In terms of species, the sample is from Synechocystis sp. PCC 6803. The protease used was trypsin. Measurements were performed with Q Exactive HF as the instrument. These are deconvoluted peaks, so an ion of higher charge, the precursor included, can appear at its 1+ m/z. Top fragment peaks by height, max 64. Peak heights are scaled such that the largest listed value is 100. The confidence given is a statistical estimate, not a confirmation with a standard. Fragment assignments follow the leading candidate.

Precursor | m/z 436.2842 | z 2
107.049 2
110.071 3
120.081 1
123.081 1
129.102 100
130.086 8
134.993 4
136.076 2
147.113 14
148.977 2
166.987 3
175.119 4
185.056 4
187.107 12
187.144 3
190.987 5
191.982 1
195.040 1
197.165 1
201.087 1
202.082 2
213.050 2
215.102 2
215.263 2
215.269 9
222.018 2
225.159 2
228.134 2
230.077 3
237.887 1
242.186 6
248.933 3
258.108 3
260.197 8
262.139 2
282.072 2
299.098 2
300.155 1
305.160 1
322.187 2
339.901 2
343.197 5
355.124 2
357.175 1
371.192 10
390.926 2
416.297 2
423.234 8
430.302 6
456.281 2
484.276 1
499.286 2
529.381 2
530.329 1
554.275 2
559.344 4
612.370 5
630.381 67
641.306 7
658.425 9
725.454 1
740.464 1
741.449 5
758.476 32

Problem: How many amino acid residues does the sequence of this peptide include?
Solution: A total of 8 residues.

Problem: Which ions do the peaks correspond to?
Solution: {"y1-H2O": 129.102, "y1-NH3": 130.086, "y1": 147.113, "b2-NH3": 225.159, "b2": 242.186, "internal-AEG": 258.108, "y2": 260.197, "internal-EGL": 300.155, "internal-AEGL": 371.192, "y4": 430.302, "b5": 499.286, "y5": 559.344, "b6": 612.370, "y6": 630.381, "b7": 725.454, "y7-H2O": 740.464, "y7-NH3": 741.449, "y7": 758.476}

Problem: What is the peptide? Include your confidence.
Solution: IKAEGLIK
Assignment confidence: firm